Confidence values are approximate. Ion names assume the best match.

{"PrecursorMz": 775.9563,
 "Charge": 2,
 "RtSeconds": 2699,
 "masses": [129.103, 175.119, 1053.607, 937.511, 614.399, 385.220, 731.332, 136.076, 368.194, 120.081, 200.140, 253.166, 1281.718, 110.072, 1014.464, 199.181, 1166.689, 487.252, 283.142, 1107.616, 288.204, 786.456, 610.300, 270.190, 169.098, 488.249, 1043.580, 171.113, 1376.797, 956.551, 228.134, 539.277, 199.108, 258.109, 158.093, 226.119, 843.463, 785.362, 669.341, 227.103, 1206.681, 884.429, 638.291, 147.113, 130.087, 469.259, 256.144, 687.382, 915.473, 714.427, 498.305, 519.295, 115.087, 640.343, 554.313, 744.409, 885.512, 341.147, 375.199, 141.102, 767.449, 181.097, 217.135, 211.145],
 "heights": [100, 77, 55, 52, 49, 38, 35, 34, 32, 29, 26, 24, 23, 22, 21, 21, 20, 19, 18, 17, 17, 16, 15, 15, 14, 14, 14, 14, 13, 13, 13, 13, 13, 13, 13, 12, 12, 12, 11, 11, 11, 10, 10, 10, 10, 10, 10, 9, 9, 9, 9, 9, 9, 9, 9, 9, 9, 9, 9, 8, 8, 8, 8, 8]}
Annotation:
| m/z | ion |
|---|---|
| 175.119 | y1 |
| 614.399 | y6 |
| 786.456 | y8 |
| 885.512 | y9 |
| 956.551 | y10 |
| 1053.607 | y11 |
| 1166.689 | y12 |
| 1281.718 | y13 |
| 270.190 | b2 |
| 385.220 | b3 |
| 498.305 | b4 |
| 937.511 | b9 |
| 469.259 | b9^2+ |
| 1107.616 | b11 |
| 554.313 | b11^2+ |
| 1206.681 | b12 |
| 1376.797 | b14 |
| 158.093 | y1-NH3 |
| 253.166 | b2-NH3 |
| 368.194 | b3-NH3 |
| 767.449 | precursor-NH3^2+ |
| 141.102 | PA-CO internal |
| 169.098 | PA internal |
| 171.113 | AV internal |
| 211.145 | LP internal |
| 228.134 | AVG internal |
Likeliest peptide: LRDLPAVGDVAVVAR, probability 99%
PTMs: none; Molecular formula: C68H119N21O20; Theoretical neutral mass: 1549.8940 Da; Error: +2.6 ppm; Intensity explained: 48%; Bond coverage: 10 of 14; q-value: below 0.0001; Observed mass: 1549.898 Da; Residues the ladder does not order: L1-R2, G8-D9, V10-A11, V13-A14

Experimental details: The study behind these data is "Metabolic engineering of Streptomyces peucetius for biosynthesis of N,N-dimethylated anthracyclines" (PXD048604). Source organism: Streptomyces peucetius subsp. caesius. The sample was digested using trypsin. Fragmentation: HCD; instrument: Q Exactive HF.